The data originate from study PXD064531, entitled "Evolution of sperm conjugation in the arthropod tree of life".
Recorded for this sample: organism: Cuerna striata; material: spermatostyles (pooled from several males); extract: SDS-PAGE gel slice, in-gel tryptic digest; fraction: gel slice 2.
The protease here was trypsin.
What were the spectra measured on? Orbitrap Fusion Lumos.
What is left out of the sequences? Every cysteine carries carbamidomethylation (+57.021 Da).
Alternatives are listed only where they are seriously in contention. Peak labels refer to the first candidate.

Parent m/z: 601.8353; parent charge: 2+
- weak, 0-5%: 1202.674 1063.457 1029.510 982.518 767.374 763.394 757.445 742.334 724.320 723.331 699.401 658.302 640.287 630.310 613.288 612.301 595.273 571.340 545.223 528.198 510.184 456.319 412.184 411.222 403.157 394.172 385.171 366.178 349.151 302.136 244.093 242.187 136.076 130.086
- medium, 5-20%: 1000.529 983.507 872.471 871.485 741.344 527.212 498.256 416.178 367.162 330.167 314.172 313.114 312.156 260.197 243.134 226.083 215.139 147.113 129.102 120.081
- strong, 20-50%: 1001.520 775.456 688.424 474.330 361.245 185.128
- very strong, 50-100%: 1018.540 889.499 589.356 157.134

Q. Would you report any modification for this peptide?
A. The answer is no.

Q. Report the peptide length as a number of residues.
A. Residues: 11.

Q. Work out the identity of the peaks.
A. {"129.102": "y1-H2O", "130.086": "y1-NH3", "147.113": "y1", "157.134": "a2", "185.128": "b2", "215.139": "int. LT", "226.083": "int. EN-H2O", "242.187": "y2-H2O", "243.134": "int. LE", "244.093": "int. EN", "260.197": "y2", "302.136": "int. SVD", "312.156": "int. DLT-H2O", "314.172": "b3", "330.167": "int. DLT", "361.245": "y3", "416.178": "int. NSVD", "456.319": "y4-H2O", "474.330": "y4", "571.340": "y5-H2O", "589.356": "y5", "688.424": "y6", "757.445": "y7-H2O", "775.456": "y7", "871.485": "y8-H2O", "872.471": "y8-NH3", "889.499": "y8", "1000.529": "y9-H2O", "1001.520": "y9-NH3", "1018.540": "y9"}

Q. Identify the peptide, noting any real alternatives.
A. ALENSVDLTLK 99%

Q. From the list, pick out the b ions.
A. b2 and b3.